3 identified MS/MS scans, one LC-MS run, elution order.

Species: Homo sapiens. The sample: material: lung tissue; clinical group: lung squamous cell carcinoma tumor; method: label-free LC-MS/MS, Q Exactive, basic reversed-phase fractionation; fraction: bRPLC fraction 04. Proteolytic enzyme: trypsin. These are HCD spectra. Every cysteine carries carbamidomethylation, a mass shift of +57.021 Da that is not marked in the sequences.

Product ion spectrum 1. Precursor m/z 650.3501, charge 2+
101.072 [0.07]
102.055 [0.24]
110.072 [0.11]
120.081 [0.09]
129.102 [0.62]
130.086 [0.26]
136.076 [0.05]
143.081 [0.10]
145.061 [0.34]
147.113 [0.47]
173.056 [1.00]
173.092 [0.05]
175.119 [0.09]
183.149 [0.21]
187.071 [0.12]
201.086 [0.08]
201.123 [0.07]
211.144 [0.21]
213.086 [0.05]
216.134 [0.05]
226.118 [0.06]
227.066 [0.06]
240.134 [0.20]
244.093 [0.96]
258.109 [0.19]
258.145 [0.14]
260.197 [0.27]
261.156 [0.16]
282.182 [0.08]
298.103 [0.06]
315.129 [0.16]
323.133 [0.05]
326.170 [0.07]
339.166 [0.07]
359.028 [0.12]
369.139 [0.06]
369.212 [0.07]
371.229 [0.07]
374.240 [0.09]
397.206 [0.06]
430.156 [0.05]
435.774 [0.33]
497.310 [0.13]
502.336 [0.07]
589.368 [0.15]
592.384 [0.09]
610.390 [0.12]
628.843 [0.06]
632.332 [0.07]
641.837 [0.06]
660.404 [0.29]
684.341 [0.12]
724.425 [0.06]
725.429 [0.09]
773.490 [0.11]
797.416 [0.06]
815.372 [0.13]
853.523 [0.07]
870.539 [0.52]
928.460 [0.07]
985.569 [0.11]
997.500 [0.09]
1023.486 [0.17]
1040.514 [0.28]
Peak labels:
b1	173.056
b2	244.093
y1-H2O	129.102
y8	870.539
y1	147.113
a1	145.061
y8^2	435.774
y6	660.404
y1-NH3	130.086
Imm-E	102.055
internal PL-CO	183.149
internal PL	211.144
internal AAD	258.109
y2	261.156
b3	315.129
y5	589.368
internal PLASK	497.310
internal PLASKL	610.390
internal AD	187.071
y7	773.490
y9	985.569
internal AA	143.081
y3	374.240
internal PLA	282.182
y8-NH3	853.523
internal PLAS	369.212
internal DPL	326.170
y4	502.336
internal ADPL	397.206
parent-NH3^2	641.837
b4	430.156
internal SK	216.134
internal DP	213.086
Best match: [+43.0058]-EAADPLASKLNK
ID confidence: confident
Close rivals: none
PTMs: carbamylation on the N-terminus; Formula: C55H94N16O20; Calculated mass: 1298.6830 Da; Share of listed intensity explained: 71%; Bonds covered: 11 of 11

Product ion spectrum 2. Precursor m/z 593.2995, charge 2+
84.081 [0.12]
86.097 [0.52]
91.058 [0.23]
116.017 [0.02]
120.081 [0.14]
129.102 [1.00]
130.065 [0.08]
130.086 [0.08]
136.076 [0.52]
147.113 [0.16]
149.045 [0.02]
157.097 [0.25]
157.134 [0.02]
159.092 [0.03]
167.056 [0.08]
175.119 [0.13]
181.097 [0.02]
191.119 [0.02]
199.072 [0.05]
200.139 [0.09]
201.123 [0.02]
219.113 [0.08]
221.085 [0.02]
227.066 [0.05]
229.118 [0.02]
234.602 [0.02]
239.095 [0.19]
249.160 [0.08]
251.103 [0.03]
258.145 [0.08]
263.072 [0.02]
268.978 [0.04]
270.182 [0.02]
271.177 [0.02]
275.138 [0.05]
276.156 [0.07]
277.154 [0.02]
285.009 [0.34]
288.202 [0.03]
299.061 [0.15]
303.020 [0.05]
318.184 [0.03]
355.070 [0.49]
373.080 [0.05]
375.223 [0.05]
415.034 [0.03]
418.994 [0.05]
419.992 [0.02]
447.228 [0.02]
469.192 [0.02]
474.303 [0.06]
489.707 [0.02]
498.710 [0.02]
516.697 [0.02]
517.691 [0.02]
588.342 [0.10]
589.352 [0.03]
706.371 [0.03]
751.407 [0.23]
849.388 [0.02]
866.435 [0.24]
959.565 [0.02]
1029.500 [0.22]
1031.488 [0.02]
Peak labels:
a1	129.102
Imm-Y	136.076
Imm-L/I	86.097
b1	157.097
y7	866.435
y6	751.407
y8	1029.500
y1	175.119
y5	588.342
y4	474.303
y2	288.202
y2-NH3	271.177
Best match: [+43.0058]-IYDYNSVIR
ID confidence: confident
Close rivals: none
PTMs: carbamylation on the N-terminus; Formula: C53H80N14O17; Calculated mass: 1184.5826 Da; Share of listed intensity explained: 49%; Bonds covered: 7 of 8

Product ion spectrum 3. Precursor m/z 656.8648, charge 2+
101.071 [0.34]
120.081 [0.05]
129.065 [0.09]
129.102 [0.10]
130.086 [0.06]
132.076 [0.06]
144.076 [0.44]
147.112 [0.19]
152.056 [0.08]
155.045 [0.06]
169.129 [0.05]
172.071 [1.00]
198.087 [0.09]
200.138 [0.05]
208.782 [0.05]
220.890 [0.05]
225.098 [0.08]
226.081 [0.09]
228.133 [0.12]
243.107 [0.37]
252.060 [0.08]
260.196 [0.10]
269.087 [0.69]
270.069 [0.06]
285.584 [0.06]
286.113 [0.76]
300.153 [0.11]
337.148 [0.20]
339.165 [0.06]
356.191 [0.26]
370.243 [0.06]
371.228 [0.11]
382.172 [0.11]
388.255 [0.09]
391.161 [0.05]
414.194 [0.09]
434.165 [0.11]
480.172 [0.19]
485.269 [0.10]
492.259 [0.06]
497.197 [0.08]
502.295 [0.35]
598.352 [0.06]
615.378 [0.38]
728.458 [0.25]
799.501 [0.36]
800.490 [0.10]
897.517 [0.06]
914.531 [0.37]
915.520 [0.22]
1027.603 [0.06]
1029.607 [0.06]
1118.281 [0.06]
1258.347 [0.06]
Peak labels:
b1	172.071
b2	286.113
b2-NH3	269.087
a1	144.076
y5	615.378
y8	914.531
internal NQ	243.107
y7	799.501
y4	502.295
Imm-Q	101.071
internal LNQ	356.191
y6	728.458
y1	147.112
internal NL	228.133
internal LDA	300.153
b3-NH3	382.172
y3-NH3	371.228
y4-NH3	485.269
y2	260.196
y1-H2O	129.102
y3	388.255
internal NLDA	414.194
b4-NH3	497.197
y3-H2O	370.243
y9	1027.603
y1-NH3	130.086
y5-NH3	598.352
internal NL-CO	200.138
Best match: [+43.0058]-QNLDALLNQLK
ID confidence: confident
Close rivals: none
PTMs: carbamylation on the N-terminus; Formula: C56H97N17O19; Calculated mass: 1311.7147 Da; Share of listed intensity explained: 77%; Bonds covered: 10 of 10